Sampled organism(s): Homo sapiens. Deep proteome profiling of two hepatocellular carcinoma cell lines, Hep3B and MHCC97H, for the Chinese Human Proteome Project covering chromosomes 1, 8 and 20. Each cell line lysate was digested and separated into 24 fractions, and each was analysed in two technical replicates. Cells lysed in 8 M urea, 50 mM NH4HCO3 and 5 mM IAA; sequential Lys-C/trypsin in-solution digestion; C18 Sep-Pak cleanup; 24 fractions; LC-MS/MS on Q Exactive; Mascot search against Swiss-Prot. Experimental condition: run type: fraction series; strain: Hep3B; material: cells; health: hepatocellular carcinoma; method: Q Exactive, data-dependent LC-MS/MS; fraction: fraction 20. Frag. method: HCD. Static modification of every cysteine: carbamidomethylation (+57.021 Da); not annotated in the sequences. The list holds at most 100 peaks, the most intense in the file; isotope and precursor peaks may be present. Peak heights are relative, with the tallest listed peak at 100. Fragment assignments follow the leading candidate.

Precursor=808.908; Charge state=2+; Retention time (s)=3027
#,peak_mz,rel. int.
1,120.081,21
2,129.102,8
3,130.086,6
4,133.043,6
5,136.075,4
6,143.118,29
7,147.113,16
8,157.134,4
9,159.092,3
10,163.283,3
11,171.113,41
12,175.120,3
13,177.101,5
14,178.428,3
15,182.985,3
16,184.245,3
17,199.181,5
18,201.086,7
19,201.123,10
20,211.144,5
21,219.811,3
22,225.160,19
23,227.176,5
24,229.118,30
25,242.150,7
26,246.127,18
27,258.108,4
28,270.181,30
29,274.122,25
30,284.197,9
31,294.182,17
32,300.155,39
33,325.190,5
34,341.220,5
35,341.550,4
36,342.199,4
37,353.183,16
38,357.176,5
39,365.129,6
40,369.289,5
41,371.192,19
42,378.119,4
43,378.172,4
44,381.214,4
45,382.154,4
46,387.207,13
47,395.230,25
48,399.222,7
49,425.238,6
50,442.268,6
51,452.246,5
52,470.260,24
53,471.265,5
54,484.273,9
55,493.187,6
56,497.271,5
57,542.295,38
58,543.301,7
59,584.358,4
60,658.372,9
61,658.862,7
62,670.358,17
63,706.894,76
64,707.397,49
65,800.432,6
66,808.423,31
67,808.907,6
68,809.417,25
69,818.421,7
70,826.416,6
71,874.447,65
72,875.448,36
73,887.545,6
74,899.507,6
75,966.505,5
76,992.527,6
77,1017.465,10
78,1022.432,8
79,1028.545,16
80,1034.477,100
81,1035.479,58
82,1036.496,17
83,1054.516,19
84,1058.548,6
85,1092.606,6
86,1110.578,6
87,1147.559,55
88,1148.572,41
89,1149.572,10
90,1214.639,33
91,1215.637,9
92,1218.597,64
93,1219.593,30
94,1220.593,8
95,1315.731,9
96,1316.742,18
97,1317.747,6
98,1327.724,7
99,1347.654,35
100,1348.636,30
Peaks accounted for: 147.113 y1 +K, 294.182 y2 +F, 395.230 y3 +T, 542.295 y4 +F, 670.358 y5 +Q, 874.447 y7 +GF, 1034.477 y8 +C, 1147.559 y9 +L, 1218.597 y10 +A, 1347.654 y11 +E, 171.113 b2 +GL, 270.181 b3 +V, 399.222 b4 +E, 470.260 b5 +A, 129.102 y1-H2O, 130.086 y1-NH3, 381.214 b4-H2O, 452.246 b5-H2O, 143.118 a2, 442.268 a5, 808.907 parent(2+), 201.086 internal-EA, 201.123 internal-VE-CO, 229.118 internal-VE, 246.127 internal-LC-CO, 274.122 internal-LC, 300.155 internal-VEA, 365.129 internal-CGF, 493.187 internal-CGFQ, 120.081 F immonium, 133.043 C(cam) immonium, 471.265 b5 13C, 543.301 y4 13C, 875.448 y7 13C, 1035.479 y8 13C, 1148.572 y9 13C, 1149.572 y9 13C2, 1219.593 y10 13C, 1220.593 y10 13C2
Candidate peptides: {"GLVEALCGFQFTFK": "99%"}
Share of listed intensity explained: 60%
Backbone bonds with an ion: 11 of 13
Precursor neutral mass: 1615.801 Da
Residues whose order the peaks leave open: G1-L2, G8-F9